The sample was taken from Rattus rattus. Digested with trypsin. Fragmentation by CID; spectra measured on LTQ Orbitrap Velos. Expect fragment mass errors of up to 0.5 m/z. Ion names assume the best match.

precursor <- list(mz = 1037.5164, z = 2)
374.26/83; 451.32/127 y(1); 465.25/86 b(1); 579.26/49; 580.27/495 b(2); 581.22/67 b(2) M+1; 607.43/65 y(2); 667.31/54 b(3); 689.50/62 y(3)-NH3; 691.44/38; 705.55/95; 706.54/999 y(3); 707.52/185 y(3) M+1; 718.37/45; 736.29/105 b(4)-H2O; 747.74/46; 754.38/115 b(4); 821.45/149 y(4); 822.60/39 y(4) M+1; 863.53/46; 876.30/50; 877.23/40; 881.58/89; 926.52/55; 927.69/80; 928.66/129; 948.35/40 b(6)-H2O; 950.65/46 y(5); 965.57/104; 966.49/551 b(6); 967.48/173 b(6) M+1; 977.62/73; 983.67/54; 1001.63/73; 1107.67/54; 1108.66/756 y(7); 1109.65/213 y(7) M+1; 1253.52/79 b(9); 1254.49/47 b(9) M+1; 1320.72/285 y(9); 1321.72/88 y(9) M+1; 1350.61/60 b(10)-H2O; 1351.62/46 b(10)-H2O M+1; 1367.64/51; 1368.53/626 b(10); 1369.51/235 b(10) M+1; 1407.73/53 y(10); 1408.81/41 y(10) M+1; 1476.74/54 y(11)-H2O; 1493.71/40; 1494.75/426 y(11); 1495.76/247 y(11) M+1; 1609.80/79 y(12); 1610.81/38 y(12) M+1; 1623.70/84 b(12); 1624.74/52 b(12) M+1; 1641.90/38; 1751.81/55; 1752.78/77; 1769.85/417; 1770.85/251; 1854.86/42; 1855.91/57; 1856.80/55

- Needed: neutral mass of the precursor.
  2073.018 Da, where the mass equals 2 times (m/z − 1.00728).

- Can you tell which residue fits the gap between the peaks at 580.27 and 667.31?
  The step is 87.04; serine (S) has residue mass 87.03 and matches it.

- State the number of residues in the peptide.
  13 residues in total.

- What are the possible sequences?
  (itraq8)-C(cam)DSSPDSAEDVRK(itraq8)
Chance of being right: 99%